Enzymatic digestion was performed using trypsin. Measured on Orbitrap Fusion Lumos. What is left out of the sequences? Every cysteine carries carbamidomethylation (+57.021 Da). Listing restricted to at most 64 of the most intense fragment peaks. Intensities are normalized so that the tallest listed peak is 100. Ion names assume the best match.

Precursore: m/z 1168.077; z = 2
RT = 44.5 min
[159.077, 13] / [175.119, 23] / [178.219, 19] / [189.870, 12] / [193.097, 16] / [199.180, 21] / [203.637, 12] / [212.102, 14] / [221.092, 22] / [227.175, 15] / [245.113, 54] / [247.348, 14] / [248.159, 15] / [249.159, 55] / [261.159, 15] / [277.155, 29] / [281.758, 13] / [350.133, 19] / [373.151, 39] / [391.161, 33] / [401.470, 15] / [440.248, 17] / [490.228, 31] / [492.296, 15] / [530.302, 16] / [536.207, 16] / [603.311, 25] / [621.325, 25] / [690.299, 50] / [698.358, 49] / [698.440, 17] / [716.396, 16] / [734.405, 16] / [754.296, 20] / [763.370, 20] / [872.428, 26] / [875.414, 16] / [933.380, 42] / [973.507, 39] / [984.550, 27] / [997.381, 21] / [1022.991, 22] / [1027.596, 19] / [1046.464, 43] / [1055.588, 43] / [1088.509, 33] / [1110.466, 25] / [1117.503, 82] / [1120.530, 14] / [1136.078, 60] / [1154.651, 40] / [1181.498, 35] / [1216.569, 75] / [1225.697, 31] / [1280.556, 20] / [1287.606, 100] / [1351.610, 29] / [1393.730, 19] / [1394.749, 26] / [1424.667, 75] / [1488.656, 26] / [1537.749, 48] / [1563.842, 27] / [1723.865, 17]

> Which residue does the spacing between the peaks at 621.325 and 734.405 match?
A gap of 113.080 fits leucine or isoleucine (L/I), residue mass 113.084.

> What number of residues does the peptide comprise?
Peptide length = 22 residues.

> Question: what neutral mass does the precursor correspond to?
2334.139 Da = 2 × (m/z − 1.00728).

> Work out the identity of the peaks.
m/z 175.119: y1
m/z 199.180: a2
m/z 227.175: b2
m/z 603.311: b6-H2O
m/z 621.325: b6
m/z 690.299: y6-CH4SO
m/z 716.396: b7-H2O
m/z 734.405: b7
m/z 754.296: y6
m/z 933.380: y9-CH4SO
m/z 984.550: b9
m/z 997.381: y9
m/z 1027.596: a10
m/z 1046.464: y10-CH4SO
m/z 1055.588: b10
m/z 1110.466: y10
m/z 1117.503: y11-CH4SO
m/z 1136.078: p-CH4SO++
m/z 1154.651: b11
m/z 1181.498: y11
m/z 1216.569: y12-CH4SO
m/z 1225.697: b12
m/z 1280.556: y12
m/z 1287.606: y13-CH4SO
m/z 1351.610: y13
m/z 1424.667: y14-CH4SO
m/z 1488.656: y14
m/z 1537.749: y15-CH4SO
m/z 1563.842: b16-H2O

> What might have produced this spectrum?
IISGYSILHAVALGADM[Oxidation]CNSAR
Match probability: 99%

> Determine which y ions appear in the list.
y1, y6, y9, y10, y11, y12, y13 and y14.

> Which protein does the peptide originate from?
Ferredoxin-dependent glutamate synthase (Fjoh_2409, A5FH79), residues 384 to 405.